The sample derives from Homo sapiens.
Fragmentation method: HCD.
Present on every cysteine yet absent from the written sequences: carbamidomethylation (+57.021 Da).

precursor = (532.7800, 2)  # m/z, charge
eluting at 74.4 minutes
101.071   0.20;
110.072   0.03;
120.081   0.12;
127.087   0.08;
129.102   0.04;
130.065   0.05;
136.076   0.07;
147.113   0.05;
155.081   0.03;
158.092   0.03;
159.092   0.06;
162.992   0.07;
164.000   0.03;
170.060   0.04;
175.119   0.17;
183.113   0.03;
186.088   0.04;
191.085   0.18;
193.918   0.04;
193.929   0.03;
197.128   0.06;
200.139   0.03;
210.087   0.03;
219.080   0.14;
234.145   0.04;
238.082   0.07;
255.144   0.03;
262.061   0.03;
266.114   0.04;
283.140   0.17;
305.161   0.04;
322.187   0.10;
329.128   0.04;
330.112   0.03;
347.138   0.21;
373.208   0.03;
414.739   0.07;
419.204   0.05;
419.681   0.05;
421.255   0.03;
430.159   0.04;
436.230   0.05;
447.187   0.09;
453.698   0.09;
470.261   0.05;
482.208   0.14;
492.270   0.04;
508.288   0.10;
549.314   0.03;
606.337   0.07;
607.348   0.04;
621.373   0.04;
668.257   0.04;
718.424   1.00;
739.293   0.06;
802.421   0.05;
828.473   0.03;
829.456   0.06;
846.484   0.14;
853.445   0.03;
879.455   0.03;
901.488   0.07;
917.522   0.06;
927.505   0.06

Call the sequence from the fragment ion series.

Neutral precursor mass: 1063.545 Da, from m/z 532.7800 at charge 2+.

y series, C-terminal residue first, counted from water plus a proton (19.018):
y1 175.119: +156.101 = R
y2 322.187: +147.068 = F
y3 421.255: +99.068 = V
y4 508.288: +87.033 = S
y5 621.373: +113.085 = L/I
y6 718.424: +97.051 = P
y7 846.484: +128.060 = Q
y8 917.522: +71.038 = A
Remaining mass between the last y ion and MH+: 147.03 = M(+15.99)

Series: b; read from: N-terminus; start: a proton (1.007):
b2 219.080: +218.073 = a mass that would fit A + M(+15.99), or M + S
b3 347.138: +128.058 = Q

M[Oxidation]AQPLSVFR is the matched peptide, and its calculated mass is 1063.548 Da. Caveat: nothing in these steps tells L from I.

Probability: 0.99
Identified fragments:
m/z 175.119: y1
m/z 322.187: y2
m/z 421.255: y3
m/z 508.288: y4
m/z 621.373: y5
m/z 718.424: y6
m/z 846.484: y7
m/z 917.522: y8
m/z 219.080: b2
m/z 347.138: b3
m/z 158.092: y1-NH3
m/z 305.161: y2-NH3
m/z 828.473: y7-H2O
m/z 829.456: y7-NH3
m/z 414.739: y7-H2O^2+
m/z 155.081: b2-CH4SO
m/z 283.140: b3-CH4SO
m/z 329.128: b3-H2O
m/z 330.112: b3-NH3
m/z 191.085: a2
m/z 101.071: Imm-Q
m/z 120.081: Imm-F